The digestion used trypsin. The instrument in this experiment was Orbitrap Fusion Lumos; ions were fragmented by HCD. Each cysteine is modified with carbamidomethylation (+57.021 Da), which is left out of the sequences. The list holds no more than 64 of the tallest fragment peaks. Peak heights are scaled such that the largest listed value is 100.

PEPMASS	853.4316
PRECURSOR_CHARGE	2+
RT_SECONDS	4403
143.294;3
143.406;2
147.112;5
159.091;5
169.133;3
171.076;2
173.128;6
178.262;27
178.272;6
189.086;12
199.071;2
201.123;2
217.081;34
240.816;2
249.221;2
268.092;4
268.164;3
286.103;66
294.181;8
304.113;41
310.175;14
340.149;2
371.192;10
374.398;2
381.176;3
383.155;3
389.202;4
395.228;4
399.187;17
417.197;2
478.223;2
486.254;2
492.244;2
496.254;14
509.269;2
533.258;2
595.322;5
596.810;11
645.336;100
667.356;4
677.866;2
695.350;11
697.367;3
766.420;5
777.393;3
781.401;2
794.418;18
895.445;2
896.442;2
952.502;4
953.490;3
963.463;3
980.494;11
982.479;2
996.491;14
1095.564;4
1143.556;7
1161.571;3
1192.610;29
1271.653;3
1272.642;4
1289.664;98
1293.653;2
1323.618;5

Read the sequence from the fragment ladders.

For precursor m/z 853.4316 and charge 2+: neutral mass 1704.849 Da.

Start at 19.018 (water plus a proton) and follow the y series from the C-terminus:
y1 147.112: +128.094 = K
y2 310.175: +163.063 = Y
y3 496.254: +186.079 = W
y4 595.322: +99.068 = V
y5 781.401: +186.079 = W
y6 895.445: +114.044 = N
y7 996.491: +101.046 = T
y8 1095.564: +99.073 = V
y9 1192.610: +97.046 = P
y10 1289.664: +97.054 = P
MH+ minus the last y ion: 416.19 = an unresolved gap

Start at 1.007 (a proton) and follow the b series from the N-terminus:
b2 217.081: +216.074 = a gap that could be D + T, or E + S
b3 304.113: +87.032 = S
b4 417.197: +113.084 = L/I

What the steps support is {216.074}SLPPVTNWVWYK; they leave the rest open. Leu and Ile weigh the same, so both are written L.

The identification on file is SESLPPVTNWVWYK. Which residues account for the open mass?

The gap of 216.074 is SE, calculated 216.075.
Peptide mass: 1704.851 Da (calculated).

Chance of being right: 99%
Fragment assignments: {"y1": 147.112, "immonium W": 159.091, "int. SL-CO": 173.128, "a2": 189.086, "b2-H2O": 199.071, "int. SL": 201.123, "b2": 217.081, "b3-H2O": 286.103, "int. PPV": 294.181, "b3": 304.113, "y2": 310.175, "a4": 389.202, "int. SLPP": 395.228, "b4-H2O": 399.187, "b4": 417.197, "y3": 496.254, "int. PPVTN": 509.269, "y4": 595.322, "y9++": 596.810, "y10++": 645.336, "int. PPVTNW": 695.350, "int. PVTNWV": 697.367, "y5": 781.401, "y6": 895.445, "y7": 996.491, "y8": 1095.564, "y9": 1192.610, "y10-H2O": 1271.653, "y10-NH3": 1272.642, "y10": 1289.664}